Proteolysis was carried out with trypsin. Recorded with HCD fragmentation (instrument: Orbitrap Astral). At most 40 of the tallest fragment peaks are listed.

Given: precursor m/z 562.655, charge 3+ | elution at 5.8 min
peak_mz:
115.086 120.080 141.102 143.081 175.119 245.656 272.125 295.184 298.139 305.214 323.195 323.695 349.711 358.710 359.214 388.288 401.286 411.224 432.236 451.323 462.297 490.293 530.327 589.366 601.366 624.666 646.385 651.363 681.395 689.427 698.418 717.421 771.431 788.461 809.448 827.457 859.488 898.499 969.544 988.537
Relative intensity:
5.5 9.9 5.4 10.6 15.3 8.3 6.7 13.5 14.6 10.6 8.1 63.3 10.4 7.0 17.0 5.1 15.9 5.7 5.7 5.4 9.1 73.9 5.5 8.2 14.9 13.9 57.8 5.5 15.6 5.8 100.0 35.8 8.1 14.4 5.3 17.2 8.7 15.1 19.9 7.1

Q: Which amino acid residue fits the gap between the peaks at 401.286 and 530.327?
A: gap=129.041; residue=glutamate (E); residue mass=129.043

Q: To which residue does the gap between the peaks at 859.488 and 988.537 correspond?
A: A residue mass of 129.043, that of glutamate (E), matches the observed gap of 129.049.

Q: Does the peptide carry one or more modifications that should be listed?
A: Yes, it carries a TMTpro tag on the N-terminus.

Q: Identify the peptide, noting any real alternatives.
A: (+304.21)-GQVGAAAEPAELIR - near certain, 99%

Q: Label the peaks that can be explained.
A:
| m/z | ion |
|---|---|
| 115.086 | AA-CO internal |
| 143.081 | AA internal |
| 175.119 | y1 |
| 272.125 | AAE internal |
| 298.139 | AEP internal |
| 305.214 | whole tag |
| 349.711 | y6 2+ |
| 401.286 | y3 |
| 411.224 | PAEL internal |
| 462.297 | a2 |
| 490.293 | b2 |
| 530.327 | y4 |
| 589.366 | b3 |
| 601.366 | y5 |
| 646.385 | b4 |
| 681.395 | y6-NH3 |
| 689.427 | a5 |
| 698.418 | y6 |
| 717.421 | b5 |
| 771.431 | b6-NH3 |
| 788.461 | b6 |
| 809.448 | y7-H2O |
| 827.457 | y7 |
| 859.488 | b7 |
| 898.499 | y8 |
| 969.544 | y9 |
| 988.537 | b8 |

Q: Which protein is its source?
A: Tetratricopeptide repeat protein 9A (TTC9, Q92623), residues 42 to 55.